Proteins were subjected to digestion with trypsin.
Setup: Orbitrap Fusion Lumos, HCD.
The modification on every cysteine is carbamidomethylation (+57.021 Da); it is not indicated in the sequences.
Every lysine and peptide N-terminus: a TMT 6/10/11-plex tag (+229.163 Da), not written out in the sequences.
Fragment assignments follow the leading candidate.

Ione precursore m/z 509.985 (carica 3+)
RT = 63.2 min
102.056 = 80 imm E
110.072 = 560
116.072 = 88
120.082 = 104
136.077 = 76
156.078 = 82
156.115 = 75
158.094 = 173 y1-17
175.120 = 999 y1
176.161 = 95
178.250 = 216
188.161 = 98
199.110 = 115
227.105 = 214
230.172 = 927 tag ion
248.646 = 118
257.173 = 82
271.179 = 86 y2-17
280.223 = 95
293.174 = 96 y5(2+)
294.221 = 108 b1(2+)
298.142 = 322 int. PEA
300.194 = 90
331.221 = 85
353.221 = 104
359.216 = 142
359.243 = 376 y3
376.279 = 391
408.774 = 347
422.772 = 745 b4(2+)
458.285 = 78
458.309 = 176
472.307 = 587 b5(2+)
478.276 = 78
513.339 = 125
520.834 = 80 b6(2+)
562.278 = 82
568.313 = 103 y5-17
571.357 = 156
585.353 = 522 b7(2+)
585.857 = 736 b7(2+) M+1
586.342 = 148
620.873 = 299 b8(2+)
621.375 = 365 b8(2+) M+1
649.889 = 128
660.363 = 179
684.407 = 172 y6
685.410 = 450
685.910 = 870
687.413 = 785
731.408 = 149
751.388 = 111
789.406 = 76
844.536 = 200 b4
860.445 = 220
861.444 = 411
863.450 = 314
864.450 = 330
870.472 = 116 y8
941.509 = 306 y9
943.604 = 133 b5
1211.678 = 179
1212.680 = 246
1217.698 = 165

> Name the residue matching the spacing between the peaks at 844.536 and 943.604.
With a residue mass of 99.068, valine (V) matches the gap of 99.068.

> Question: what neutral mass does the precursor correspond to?
Take the m/z, subtract 1.00728, multiply what remains by 3, and you get 1526.933 Da.

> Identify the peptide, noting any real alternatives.
KAGEVPEAIR
Certainty: confident, 99%
Close rivals: none found

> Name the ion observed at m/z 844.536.
The ion observed at m/z 844.536 is b4. It represents the first 4 residues (KAGE), charge 1+.

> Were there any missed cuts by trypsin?
The enzyme failed to cut after K1, giving a count of 1.